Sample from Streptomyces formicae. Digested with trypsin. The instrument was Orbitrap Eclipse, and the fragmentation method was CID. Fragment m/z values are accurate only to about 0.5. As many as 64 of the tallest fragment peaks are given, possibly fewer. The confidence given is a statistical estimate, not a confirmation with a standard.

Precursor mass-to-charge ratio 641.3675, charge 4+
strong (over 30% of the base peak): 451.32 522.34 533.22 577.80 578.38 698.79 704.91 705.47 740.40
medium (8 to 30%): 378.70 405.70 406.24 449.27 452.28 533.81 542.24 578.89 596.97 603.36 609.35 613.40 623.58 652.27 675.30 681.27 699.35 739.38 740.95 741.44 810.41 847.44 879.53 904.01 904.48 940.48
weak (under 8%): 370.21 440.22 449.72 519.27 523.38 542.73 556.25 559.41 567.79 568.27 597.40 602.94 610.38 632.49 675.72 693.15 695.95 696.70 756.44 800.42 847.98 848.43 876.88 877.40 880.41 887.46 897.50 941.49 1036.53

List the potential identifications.
- (tmtpro)-TYAVASWAPITDIIFSAK(tmtpro)	confident, 99%

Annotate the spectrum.
m/z 378.70: y4++
m/z 406.24: b1
m/z 451.32: y1
m/z 452.28: y1 13C
m/z 522.34: y2
m/z 523.38: y2 13C
m/z 609.35: y3
m/z 610.38: y3 13C
m/z 704.91: y10++
m/z 739.38: b4
m/z 740.40: y11++
m/z 756.44: y4
m/z 810.41: b5
m/z 847.44: b13++
m/z 879.53: b6-H2O
m/z 880.41: b6-H2O 13C
m/z 897.50: b6

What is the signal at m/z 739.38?
The peak at m/z 739.38 is assigned to b4, which represents the first 4 residues (TYAV), charge 1+.